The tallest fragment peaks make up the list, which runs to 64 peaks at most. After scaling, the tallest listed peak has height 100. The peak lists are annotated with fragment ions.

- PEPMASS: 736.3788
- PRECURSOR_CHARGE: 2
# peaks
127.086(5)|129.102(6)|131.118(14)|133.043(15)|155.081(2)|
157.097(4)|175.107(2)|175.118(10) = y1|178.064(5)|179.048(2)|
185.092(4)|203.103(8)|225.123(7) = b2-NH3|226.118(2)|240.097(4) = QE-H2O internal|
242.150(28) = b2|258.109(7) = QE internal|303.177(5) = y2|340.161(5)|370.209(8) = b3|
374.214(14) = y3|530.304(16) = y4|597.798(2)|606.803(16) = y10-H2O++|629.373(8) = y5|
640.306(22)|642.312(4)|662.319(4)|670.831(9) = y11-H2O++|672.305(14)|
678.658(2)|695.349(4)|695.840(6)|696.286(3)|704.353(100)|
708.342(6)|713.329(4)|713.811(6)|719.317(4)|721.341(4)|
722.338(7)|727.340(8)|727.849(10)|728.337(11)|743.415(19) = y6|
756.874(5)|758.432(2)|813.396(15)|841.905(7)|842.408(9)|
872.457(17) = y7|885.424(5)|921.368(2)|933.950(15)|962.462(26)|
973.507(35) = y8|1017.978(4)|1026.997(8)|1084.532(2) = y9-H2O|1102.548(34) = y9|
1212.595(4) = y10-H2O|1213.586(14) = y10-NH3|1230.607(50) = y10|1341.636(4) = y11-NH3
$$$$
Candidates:
* LQQETENVK(+27.99)AQR, fairly confident
Molecular formula: C60H102N20O23 | Theoretical neutral mass: 1470.7427 Da | Share of listed intensity explained: 44% | Organism: Homo sapiens | Precursor neutral mass: 1470.743 Da

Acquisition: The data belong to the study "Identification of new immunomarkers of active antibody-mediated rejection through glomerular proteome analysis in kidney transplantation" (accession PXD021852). The sample was prepared from Homo sapiens. The proteins underwent trypsin digestion. MS/MS acquired on Orbitrap Fusion Lumos.